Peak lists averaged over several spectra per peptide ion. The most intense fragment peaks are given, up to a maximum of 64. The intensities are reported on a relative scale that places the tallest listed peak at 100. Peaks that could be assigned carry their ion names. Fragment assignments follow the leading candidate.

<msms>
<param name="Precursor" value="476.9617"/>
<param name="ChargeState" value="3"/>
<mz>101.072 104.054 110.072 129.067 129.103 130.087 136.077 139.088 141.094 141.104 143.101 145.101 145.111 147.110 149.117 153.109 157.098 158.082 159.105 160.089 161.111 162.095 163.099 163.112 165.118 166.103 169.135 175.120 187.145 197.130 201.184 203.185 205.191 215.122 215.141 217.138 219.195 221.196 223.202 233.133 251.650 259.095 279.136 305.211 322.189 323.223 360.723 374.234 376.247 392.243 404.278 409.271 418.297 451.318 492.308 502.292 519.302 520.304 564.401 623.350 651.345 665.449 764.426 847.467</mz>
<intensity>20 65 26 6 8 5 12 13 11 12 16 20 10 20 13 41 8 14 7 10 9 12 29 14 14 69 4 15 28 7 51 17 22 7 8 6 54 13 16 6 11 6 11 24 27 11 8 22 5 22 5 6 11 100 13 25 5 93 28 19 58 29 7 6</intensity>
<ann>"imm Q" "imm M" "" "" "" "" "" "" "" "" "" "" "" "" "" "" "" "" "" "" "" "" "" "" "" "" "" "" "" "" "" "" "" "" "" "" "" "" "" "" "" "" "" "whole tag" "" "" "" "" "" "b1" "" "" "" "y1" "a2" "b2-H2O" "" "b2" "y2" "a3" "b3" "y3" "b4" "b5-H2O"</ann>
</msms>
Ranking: {"(itraq8)-SQMITLK(itraq8)": "99%"}
Formula: C49[13C]14H113N15[15N]2O17S; Protein: Magnesium and cobalt efflux protein CorC (corC, P0AE78); Protein positions: 77-83; Protein's organism: Escherichia coli; Order not fixed by the main ion series: none

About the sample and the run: This sample is of Escherichia coli origin. The spectra were recorded with HCD fragmentation.